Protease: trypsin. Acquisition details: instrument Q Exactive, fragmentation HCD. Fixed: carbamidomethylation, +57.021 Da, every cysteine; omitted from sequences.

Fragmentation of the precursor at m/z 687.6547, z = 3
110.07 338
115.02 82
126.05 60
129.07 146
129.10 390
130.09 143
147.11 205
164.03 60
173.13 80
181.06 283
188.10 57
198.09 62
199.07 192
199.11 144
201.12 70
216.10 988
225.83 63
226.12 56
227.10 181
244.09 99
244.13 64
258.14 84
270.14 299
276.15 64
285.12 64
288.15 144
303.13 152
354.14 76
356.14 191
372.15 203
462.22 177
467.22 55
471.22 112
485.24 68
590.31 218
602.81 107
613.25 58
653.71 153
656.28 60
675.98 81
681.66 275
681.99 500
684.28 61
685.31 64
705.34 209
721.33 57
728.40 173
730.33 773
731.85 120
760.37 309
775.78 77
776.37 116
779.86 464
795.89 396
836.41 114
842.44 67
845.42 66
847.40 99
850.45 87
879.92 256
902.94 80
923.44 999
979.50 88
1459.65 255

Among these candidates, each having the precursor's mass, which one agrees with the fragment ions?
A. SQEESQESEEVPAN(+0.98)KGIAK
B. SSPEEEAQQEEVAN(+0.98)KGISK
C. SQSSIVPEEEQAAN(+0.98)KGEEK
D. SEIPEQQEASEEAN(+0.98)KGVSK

Select C (SQSSIVPEEEQAAN(+0.98)KGEEK). Matched b and y fragment ions: 3 for A, 1 for B, 14 for C and 1 for D.

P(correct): 99%
Interpreted peaks: 923.44 is y(17) 2+; 216.10 is b(2); 730.33 is y(13) 2+; 681.99 is prec-NH3 3+; 779.86 is y(14) 2+; 129.10 is y(1)-H2O; 270.14 is int(SSI-H2O); 681.66 is prec-H2O 3+; 879.92 is y(16) 2+; 1459.65 is y(13); 590.31 is y(5); 705.34 is y(6); 147.11 is y(1); 372.15 is b(4)-H2O; 199.07 is b(2)-NH3; 356.14 is int(PEE); 227.10 is int(PE); 462.22 is y(4); 303.13 is b(3); 288.15 is int(SSI); 199.11 is int(PE-CO); 130.09 is y(1)-NH3; 776.37 is y(7); 836.41 is y(15) 2+; 258.14 is y(2)-H2O; 173.13 is int(SI-CO); 201.12 is int(SI); 485.24 is b(5)-H2O; 244.13 is int(N(+0.98)K); 285.12 is b(3)-H2O; 276.15 is y(2); 198.09 is b(2)-H2O; 684.28 is int(PEEEQA); 613.25 is int(PEEEQ); 188.10 is a(2); 721.33 is y(13)-H2O 2+